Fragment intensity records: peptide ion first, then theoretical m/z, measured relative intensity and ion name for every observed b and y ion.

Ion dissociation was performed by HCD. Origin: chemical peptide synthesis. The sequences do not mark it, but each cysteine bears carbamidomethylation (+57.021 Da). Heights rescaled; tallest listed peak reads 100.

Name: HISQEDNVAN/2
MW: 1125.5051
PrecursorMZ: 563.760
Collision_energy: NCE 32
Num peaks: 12
133.061 61 y1
204.098 22 y2
251.150 15 b2
355.659 7 b6²⁺
412.680 11 b7²⁺
462.215 17 b8²⁺
466.241 10 b4
595.283 17 b5
710.310 23 b6
824.353 100 b7
923.422 35 b8
994.459 16 b9

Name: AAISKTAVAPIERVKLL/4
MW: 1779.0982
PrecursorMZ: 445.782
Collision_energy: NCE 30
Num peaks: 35
132.102 15 y1
143.081 33 b2
245.186 17 y2
256.166 3 b3
314.729 1 y5²⁺
323.215 10 y8³⁺
343.198 10 b4
346.894 1 y9³⁺
373.281 4 y3
379.250 1 y6²⁺
435.792 4 y7²⁺
471.293 5 b5
479.977 16 y13³⁺
484.319 100 y8²⁺
508.987 30 y14³⁺
519.837 44 y9²⁺
546.682 43 y15³⁺
569.371 13 y10²⁺
570.361 29 y16³⁺
572.340 8 b6
604.890 15 y11²⁺
628.450 3 y5
643.377 15 b7
655.414 32 y12²⁺
719.461 7 y13²⁺
742.446 10 b8
757.493 12 y6
762.977 12 y14²⁺
819.519 2 y15²⁺
870.577 7 y7
967.630 32 y8
1038.667 9 y9
1137.735 2 y10
1208.772 1 y11
1309.820 1 y12

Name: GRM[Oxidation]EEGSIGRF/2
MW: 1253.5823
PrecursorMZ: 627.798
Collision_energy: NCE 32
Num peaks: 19
166.086 21 y1
214.130 31 b2
322.187 6 y2
361.165 5 b3
379.209 28 y3
490.208 16 b4
492.293 15 y4
521.237 10 y9²⁺
545.259 61 b10²⁺
579.325 12 y5
599.288 6 y10²⁺
636.346 100 y6
676.272 6 b6
763.304 18 b7
765.389 67 y7
876.388 33 b8
894.432 41 y8
933.409 11 b9
1041.467 16 y9

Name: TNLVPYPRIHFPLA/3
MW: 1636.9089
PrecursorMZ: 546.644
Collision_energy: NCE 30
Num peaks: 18
203.139 5 y2
216.098 69 b2
300.192 57 y3
329.182 33 b3
428.250 4 b4
447.260 13 y4
475.782 7 y8²⁺
557.314 5 y9²⁺
584.319 1 y5
596.335 3 b10²⁺
605.840 100 y10²⁺
655.374 20 y11²⁺
669.870 2 b11²⁺
711.916 6 y12²⁺
768.938 1 y13²⁺
950.557 20 y8
1113.620 3 y9
1210.673 17 y10

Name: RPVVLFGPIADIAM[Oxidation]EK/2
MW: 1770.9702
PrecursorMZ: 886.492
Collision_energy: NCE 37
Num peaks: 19
147.113 22 y1
276.155 15 y2
423.191 17 y3
433.766 9 b8²⁺
452.298 11 b4
490.308 5 b9²⁺
494.228 12 y4
525.827 6 b10²⁺
565.382 14 b5
583.340 9 b11²⁺
607.312 3 y5
712.450 13 b6
722.339 3 y6
769.472 32 b7
979.609 9 b9
1050.646 9 b10
1165.673 100 b11
1278.757 10 b12
1349.794 13 b13

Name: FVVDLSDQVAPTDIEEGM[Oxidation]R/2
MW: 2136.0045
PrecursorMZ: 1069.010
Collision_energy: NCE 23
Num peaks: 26
175.119 2 y1
247.144 4 b2
346.213 3 b3
379.176 7 y3
461.239 5 b4
508.218 7 y4
574.324 7 b5
637.261 11 y5
661.356 4 b6
750.345 4 y6
776.383 6 b7
838.893 3 y15²⁺
865.372 4 y7
896.407 4 y16²⁺
904.441 18 b8
945.941 7 y17²⁺
966.420 2 y8
1003.509 49 b9
1063.472 100 y9
1074.547 50 b10
1134.510 75 y10
1233.578 15 y11
1361.637 6 y12
1476.663 5 y13
1500.758 3 b14
1563.696 7 y14

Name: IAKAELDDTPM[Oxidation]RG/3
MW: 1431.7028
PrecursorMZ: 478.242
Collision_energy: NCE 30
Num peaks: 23
185.128 12 b2
232.140 3 y2
238.618 39 y4²⁺
289.142 5 y5²⁺
313.223 2 b3
313.697 1 b6²⁺
371.211 6 b7²⁺
379.176 6 y3
384.261 5 b4
428.724 7 b8²⁺
476.229 100 y4
479.248 19 b9²⁺
513.303 18 b5
577.276 13 y5
624.798 7 y11²⁺
626.387 6 b6
660.317 14 y12²⁺
692.303 12 y6
741.414 7 b7
807.330 6 y7
856.441 20 b8
1049.457 2 y9
1120.494 3 y10

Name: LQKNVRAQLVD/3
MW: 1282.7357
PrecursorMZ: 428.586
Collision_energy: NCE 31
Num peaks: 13
134.045 45 y1
233.113 9 y2
242.150 37 b2
370.245 1 b3
405.751 11 b7²⁺
469.780 100 b8²⁺
484.288 2 b4
526.322 70 b9²⁺
575.856 6 b10²⁺
739.457 2 b6
810.494 31 b7
938.553 14 b8
1051.637 4 b9

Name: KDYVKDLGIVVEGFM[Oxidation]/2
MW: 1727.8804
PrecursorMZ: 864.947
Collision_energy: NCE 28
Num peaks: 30
166.053 100 y1
244.129 10 b2
313.122 58 y2
370.143 51 y3
407.193 6 b3
499.186 43 y4
506.261 18 b4
516.790 3 b9²⁺
566.324 9 b10²⁺
598.254 33 y5
615.858 7 b11²⁺
634.356 16 b5
680.380 7 b12²⁺
697.323 21 y6
708.890 17 b13²⁺
749.383 11 b6
782.424 12 b14²⁺
810.407 2 y7
862.467 20 b7
867.428 7 y8
919.488 9 b8
980.512 4 y9
1032.572 39 b9
1095.539 2 y10
1131.641 39 b10
1223.634 6 y11
1230.709 34 b11
1359.752 20 b12
1416.773 6 b13
1563.842 1 b14